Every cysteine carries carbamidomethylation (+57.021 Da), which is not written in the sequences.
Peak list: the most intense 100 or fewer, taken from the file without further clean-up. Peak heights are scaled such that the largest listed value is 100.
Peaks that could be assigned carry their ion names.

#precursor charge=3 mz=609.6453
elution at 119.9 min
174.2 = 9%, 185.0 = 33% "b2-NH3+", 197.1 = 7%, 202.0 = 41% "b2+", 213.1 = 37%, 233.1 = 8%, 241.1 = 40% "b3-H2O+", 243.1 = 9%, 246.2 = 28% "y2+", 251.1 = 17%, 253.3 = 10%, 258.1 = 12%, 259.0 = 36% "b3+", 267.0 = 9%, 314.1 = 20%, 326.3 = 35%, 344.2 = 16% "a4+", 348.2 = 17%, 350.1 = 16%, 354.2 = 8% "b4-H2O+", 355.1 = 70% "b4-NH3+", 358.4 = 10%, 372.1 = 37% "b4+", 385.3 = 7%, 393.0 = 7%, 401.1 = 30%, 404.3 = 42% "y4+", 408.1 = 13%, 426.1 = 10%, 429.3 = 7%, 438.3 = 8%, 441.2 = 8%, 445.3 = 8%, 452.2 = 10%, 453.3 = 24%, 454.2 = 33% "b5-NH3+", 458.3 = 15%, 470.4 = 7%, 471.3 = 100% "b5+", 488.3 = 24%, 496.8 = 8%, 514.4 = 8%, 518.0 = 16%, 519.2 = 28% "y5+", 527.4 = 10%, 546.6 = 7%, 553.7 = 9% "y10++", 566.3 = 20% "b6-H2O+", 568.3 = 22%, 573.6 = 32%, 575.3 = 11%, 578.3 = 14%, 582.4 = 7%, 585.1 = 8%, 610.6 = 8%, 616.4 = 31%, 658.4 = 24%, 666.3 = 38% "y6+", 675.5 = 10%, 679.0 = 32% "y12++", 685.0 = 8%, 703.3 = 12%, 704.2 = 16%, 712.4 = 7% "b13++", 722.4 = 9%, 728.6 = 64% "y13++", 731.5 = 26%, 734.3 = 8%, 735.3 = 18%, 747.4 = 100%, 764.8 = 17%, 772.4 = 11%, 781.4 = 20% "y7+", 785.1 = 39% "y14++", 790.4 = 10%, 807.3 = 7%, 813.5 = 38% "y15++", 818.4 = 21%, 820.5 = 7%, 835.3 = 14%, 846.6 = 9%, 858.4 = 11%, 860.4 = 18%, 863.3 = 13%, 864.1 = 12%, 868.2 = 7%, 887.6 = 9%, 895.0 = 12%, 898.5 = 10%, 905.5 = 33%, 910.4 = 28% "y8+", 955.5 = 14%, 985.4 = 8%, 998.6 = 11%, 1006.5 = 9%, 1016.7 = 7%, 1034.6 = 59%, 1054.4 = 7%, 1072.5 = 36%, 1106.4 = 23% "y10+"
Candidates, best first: {"NSGLVIHPVEDFDSAAR": 0.99}
Formula: C79H123N23O27
Calculated monoisotopic mass: 1825.8959 Da
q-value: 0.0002
Protein: Succinate--CoA ligase [ADP-forming] subunit beta, mitochondrial (CGC20_28430, A0A3S7XB31)
Neutral mass: 1825.914 Da

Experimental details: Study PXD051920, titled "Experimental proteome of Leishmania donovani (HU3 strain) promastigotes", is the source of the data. The sample was taken from Leishmania donovani. Recorded for this sample: strain: HU3; material: promastigote cells; time: mid-logarithmic growth phase; medium: RPMI with 10% fetal bovine serum and hemin. The sample was digested using trypsin. Tandem mass spectra were obtained on LTQ Orbitrap Velos. The fragment scans are low resolution (about ±0.5 m/z).